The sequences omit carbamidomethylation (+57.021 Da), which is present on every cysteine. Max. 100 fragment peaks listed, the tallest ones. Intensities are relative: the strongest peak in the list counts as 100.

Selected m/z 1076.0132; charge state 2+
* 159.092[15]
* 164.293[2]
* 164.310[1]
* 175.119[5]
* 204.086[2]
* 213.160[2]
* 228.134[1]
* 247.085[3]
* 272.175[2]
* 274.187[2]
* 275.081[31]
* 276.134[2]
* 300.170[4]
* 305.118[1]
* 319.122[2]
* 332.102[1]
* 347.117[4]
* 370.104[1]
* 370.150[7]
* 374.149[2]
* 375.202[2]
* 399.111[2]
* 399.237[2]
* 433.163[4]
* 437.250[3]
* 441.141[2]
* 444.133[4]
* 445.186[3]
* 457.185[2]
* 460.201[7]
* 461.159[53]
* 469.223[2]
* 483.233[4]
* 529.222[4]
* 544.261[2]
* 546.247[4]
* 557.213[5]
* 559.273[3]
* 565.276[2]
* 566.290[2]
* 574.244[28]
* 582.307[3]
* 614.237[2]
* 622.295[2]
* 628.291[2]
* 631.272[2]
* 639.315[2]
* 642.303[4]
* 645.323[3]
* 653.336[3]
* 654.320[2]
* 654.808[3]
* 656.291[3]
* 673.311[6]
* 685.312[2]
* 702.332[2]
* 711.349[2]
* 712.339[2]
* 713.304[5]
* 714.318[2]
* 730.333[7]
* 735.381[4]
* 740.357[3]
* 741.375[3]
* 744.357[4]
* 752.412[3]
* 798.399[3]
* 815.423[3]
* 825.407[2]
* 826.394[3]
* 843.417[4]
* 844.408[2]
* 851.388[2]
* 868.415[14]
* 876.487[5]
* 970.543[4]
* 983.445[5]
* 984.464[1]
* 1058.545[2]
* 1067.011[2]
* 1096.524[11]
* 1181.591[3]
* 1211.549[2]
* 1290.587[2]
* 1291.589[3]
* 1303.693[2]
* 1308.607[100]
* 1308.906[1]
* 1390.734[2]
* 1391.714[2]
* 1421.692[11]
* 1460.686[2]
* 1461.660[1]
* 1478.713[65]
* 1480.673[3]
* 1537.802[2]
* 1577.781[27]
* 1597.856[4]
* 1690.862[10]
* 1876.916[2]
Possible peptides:
  NCWLVGLPDLDQSSEYVR, 0.99
Chemical formula: C94H143N25O31S | Monoisotopic mass: 2150.0103 Da | Precursor error: +0.7 ppm | Intensity explained: 79% | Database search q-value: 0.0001 | Protein match: Alpha-amylase (PSYICH_LOCUS12704, A0A9P0GIJ6) | Position in protein: 166-183 | Neutral mass: 2150.012 Da
Assigned peaks: 1308.61 -> y11 | 1478.71 -> y13 | 461.16 -> b3 | 275.08 -> b2 | 574.24 -> b4 | 1577.78 -> y14 | 159.09 -> immonium W | 868.42 -> y7 | 1096.52 -> y9 | 1421.69 -> y12 | 1690.86 -> y15 | 730.33 -> b6 | 460.20 -> internal-CWL | 673.31 -> b5 | 983.45 -> y8 | 175.12 -> y1 | 713.30 -> b6-NH3 | 557.21 -> b4-NH3 | 843.42 -> b7 | 433.16 -> a3 | 444.13 -> b3-NH3 | 347.12 -> internal-CW | 300.17 -> internal-WL | 546.25 -> a4 | 815.42 -> a7 | 826.39 -> b7-NH3 | 437.25 -> y3 | 740.36 -> y6 | 1291.59 -> y11-NH3 | 247.09 -> a2 | 656.29 -> b5-NH3 | 559.27 -> internal-CWLV | 654.81 -> y11++ | 1211.55 -> y10 | 399.24 -> internal-WLV | 272.18 -> internal-WL-CO | 711.35 -> y12++ | 825.41 -> b7-H2O | 319.12 -> internal-CW-CO | 1290.59 -> y11-H2O | 851.39 -> y7-NH3 | 213.16 -> internal-LV | 566.29 -> y4 | 274.19 -> y2 | 1067.01 -> precursor-H2O++

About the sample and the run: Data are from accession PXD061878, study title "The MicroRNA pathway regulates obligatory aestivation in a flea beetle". Sample: Psylliodes chrysocephalus. Digestion was done with trypsin. Acquired on Q Exactive with HCD.